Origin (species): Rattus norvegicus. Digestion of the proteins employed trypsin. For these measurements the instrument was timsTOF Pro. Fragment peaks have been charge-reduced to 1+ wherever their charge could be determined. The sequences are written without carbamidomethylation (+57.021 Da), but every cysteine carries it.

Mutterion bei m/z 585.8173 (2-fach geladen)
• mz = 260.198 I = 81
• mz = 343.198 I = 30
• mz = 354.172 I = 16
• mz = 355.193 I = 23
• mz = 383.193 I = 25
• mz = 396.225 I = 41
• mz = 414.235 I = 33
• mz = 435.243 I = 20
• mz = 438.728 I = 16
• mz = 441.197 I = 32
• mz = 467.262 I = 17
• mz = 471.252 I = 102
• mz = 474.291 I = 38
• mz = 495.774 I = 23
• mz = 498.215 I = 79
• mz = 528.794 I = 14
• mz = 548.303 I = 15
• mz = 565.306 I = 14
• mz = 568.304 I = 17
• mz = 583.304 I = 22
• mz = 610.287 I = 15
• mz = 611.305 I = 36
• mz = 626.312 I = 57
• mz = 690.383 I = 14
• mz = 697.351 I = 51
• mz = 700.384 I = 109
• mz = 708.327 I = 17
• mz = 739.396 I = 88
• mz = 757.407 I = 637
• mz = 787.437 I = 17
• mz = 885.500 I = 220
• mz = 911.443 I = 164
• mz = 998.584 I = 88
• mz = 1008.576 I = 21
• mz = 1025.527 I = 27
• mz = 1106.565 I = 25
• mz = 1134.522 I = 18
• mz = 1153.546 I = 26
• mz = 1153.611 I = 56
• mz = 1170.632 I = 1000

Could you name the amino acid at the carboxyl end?
Lysine [K].

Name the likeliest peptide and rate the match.
GDLKGPEVDIK
Match confidence: very strong, 99%

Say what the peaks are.
260.198  y2
474.291  y4
700.384  y6
757.407  y7
885.500  y8
998.584  y9
414.235  b4
471.252  b5
568.304  b6
697.351  b7
911.443  b9
739.396  y7-H2O
548.303  y10-H2O²⁺
396.225  b4-H2O
1170.632  precursor
383.193  int GPEV
441.197  int PEVD

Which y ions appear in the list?
y2, y4, y6, y7, y8 and y9.